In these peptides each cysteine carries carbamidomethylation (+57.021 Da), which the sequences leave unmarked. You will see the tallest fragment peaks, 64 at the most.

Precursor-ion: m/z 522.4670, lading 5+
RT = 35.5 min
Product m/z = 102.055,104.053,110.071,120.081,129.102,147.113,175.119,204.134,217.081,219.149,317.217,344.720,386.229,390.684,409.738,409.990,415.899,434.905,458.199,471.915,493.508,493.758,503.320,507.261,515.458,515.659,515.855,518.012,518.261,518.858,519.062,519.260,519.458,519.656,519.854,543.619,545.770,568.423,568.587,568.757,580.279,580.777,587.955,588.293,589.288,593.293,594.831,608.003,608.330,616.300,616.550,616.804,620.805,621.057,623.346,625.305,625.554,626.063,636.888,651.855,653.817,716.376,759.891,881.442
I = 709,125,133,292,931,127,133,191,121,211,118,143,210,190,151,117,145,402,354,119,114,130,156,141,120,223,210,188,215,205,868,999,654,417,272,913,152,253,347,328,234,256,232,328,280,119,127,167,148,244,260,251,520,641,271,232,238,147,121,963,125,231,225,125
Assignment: KPFKNTMGGESEGGGGKEEGKSVIGK
Match confidence: 90%
Alternative assignments: none
Theoretical neutral mass: 2607.2963 Da
Bonds covered: 11 of 25
Matched peaks: 102.055 [imm(E)] | 104.053 [imm(M)] | 120.081 [imm(F)] | 129.102 [y1-H2O] | 147.113 [y1] | 204.134 [y2] | 317.217 [y3] | 344.720 [y7^2] | 415.899 [y13^3] | 434.905 [y14^3] | 503.320 [y5] | 518.858 [precursor-H2O^5] | 519.062 [precursor-NH3^5] | 519.260 [precursor-NH3^5 M+1] | 519.458 [precursor-NH3^5 M+2] | 519.656 [precursor-NH3^5 M+3] | 545.770 [b10^2] | 580.279 [b11-H2O^2] | 580.777 [b11-NH3^2] | 587.955 [y19^3] | 588.293 [y19^3 M+1] | 589.288 [b11^2] | 594.831 [y12^2] | 623.346 [y13^2] | 651.855 [y14^2] | 653.817 [b12^2] | 716.376 [y15^2] | 759.891 [y16^2] | 881.442 [y19^2]

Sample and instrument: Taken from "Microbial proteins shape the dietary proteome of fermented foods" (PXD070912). The sample: material: tempeh; extract: SDS lysate, S-Trap tryptic peptides. Peptides were produced with trypsin as the protease. The peptide ions were fragmented by HCD; the mass spectrometer was Orbitrap Exploris 480.